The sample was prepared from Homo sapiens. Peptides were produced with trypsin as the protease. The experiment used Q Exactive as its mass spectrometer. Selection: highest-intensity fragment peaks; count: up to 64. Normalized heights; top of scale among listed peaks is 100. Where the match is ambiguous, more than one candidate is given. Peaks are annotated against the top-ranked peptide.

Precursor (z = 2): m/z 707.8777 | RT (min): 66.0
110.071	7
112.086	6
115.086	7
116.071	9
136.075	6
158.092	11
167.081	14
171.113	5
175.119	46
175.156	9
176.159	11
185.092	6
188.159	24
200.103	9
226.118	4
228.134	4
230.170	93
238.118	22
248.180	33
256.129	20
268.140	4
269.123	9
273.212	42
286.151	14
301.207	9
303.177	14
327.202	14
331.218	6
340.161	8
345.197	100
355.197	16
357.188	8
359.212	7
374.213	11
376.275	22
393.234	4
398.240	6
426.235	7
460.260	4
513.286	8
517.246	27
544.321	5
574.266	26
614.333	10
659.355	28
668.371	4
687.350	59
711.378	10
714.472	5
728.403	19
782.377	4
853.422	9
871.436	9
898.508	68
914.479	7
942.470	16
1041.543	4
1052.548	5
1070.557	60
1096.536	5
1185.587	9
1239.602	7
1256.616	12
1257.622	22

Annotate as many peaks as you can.
y_1 175.119, y_2 303.177, y_3 374.213, y_5 544.321, y_7 728.403, y_9 898.508, y_11 1070.557, b_1 345.197, b_3 517.246, b_4 574.266, b_5 687.350, b_7 871.436, b_8 942.470, b_9 1041.543, y_1-NH3 158.092, y_2-NH3 286.151, y_3-NH3 357.188, y_7-NH3 711.378, y_11-H2O 1052.548, b_7-H2O 853.422, a_5 659.355, a_8 914.479, int. PS-H2O 167.081, int. GL 171.113, int. PS 185.092, int. AQ 200.103, int. PSA-H2O 238.118, int. PSA 256.129, int. GLPS 355.197, int. PSAVA 426.235, imm(R-NH3) 112.086, cleaved tag 230.170

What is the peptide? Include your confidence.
{"[TMT6plex]-N[Deamidated]GDGLPSAVAQR": "99%"}

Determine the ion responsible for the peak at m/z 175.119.
Peak m/z 175.119 -> y_1: the last residue (R), charge 1+.